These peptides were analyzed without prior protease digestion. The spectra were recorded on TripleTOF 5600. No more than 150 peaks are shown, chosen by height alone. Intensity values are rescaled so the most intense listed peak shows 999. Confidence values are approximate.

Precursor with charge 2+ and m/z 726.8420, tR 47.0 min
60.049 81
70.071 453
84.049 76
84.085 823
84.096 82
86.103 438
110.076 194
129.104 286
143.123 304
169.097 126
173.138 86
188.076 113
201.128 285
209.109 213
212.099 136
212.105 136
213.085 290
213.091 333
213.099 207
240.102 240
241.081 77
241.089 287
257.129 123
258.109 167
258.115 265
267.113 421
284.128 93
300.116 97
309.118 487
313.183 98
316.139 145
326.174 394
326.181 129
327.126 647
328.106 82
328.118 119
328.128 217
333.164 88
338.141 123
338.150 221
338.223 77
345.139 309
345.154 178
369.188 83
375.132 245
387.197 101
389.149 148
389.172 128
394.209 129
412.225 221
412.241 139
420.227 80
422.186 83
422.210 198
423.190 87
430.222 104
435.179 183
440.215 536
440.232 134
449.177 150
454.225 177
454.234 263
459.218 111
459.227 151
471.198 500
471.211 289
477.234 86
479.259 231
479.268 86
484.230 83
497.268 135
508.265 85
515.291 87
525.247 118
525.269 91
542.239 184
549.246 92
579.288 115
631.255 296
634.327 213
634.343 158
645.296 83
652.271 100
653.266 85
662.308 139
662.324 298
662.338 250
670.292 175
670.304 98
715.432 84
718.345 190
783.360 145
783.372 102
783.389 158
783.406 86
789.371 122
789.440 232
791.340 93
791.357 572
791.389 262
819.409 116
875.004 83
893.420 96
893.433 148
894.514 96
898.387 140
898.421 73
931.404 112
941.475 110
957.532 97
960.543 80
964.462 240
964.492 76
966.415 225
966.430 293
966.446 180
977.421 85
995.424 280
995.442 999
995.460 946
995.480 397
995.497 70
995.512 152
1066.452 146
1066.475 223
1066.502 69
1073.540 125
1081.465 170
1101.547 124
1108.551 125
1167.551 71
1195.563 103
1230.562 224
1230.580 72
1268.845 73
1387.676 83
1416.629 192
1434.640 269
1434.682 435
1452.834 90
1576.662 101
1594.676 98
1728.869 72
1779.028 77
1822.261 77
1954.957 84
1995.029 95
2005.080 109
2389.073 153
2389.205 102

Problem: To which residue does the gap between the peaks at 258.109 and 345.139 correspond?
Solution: The residue mass of serine (S) is 87.032, which matches the gap of 87.030.

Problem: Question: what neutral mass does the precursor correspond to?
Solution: That works out to 1451.669 Da: (m/z − 1.00728) × 2.

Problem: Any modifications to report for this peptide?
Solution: None to report.

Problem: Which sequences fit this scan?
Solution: QESIPDIQAHEW (0.99)

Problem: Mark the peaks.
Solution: 240.10: b2-H2O; 241.08: b2-NH3; 258.11: b2; 327.13: b3-H2O; 328.12: b3-NH3; 328.13: b3-H2O M+1; 345.14: b3; 440.22: b4-H2O; 471.20: y3; 525.27: int PDIQA; 542.24: y4; 652.27: y5-H2O; 653.27: b6-NH3; 662.32: int PDIQAH; 670.29: b6; 783.37: y6; 783.39: b7; 893.43: b8-H2O; 898.42: y7; 964.46: b9-H2O; 995.46: y8; 1101.55: b10-H2O; 1108.55: y9; 1195.56: y10; 1230.56: b11-H2O